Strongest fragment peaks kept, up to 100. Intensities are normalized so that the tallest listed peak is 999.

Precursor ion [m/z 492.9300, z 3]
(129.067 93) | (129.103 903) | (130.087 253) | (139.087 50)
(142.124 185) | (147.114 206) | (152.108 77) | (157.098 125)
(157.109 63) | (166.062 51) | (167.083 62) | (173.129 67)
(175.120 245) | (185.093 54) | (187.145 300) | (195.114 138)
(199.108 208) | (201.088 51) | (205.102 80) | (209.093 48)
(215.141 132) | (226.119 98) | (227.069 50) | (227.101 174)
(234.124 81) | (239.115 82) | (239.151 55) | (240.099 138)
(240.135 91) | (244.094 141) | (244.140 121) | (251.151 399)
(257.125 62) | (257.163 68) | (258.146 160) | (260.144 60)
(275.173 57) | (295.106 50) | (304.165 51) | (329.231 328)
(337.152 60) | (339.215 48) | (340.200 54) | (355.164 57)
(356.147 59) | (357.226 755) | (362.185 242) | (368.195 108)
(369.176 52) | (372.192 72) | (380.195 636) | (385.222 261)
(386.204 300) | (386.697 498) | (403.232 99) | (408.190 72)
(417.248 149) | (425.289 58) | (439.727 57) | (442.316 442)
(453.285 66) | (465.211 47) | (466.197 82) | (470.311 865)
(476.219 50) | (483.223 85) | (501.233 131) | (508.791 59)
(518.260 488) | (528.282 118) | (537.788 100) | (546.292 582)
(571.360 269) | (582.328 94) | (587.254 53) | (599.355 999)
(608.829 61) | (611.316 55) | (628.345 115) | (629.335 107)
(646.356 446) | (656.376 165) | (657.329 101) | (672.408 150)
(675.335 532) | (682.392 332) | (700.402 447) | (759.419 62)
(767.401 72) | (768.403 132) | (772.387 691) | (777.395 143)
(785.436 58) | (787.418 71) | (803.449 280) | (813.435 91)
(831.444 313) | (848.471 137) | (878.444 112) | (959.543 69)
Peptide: RSIIETMKDQQK [very likely, 90%]
Formula: C61H109N19O21S
Mass error: -5.7 ppm
Bonds covered: 10 of 11
Protein match: SH3 domain-containing kinase-binding protein 1 (SH3KBP1, Q96B97)
Protein's organism: Homo sapiens
Order not fixed by the main ion series: R1-S2
Assigned peaks:
599.355,b5
129.103,y1-H2O
470.311,b4
357.226,b3
380.195,y6-H2O^2
518.260,y4
700.402,b6
646.356,y5
442.316,a4
682.392,b6-H2O
329.231,a3
831.444,b7
386.204,y3-NH3
803.449,a7
571.360,a5
385.222,y3-H2O
130.087,y1-NH3
147.114,y1
258.146,y2-NH3
672.408,a6
777.395,y6
244.094,internal-DQ
501.233,y4-NH3
244.140,b2
628.345,y5-H2O
878.444,y7
629.335,y5-NH3
657.329,b11-NH3^2
537.788,b9^2
403.232,y3
582.328,b5-NH3
813.435,b7-H2O
372.192,internal-KDQ
959.543,b8
257.163,y2-H2O
453.285,b4-NH3
257.125,internal-QQ
260.144,internal-MK
439.727,y7^2
275.173,y2
340.200,b3-NH3
476.219,internal-TMKD
339.215,b3-H2O

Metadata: Organism(s): Homo sapiens. Fragmentation used: HCD.